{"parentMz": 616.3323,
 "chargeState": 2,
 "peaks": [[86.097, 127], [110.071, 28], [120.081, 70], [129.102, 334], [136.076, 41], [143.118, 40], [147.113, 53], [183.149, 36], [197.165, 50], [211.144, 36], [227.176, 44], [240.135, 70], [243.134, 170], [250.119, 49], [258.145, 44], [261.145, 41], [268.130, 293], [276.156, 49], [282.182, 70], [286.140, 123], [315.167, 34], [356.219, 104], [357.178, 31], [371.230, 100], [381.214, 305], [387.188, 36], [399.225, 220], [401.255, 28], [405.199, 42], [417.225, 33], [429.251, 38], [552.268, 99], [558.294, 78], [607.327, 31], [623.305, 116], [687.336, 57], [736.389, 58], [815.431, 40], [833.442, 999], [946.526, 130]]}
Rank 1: no reliable match

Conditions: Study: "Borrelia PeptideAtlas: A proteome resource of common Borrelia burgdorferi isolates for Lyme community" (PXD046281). The specimen is from Borreliella burgdorferi. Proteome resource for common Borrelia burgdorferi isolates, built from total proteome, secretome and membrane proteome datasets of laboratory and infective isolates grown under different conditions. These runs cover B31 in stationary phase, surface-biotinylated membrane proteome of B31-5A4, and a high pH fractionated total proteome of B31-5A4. Sample details: run type: fraction series; strain: B31-5A4; extract: total proteome, high pH reversed-phase fractionation; fraction: fraction 12.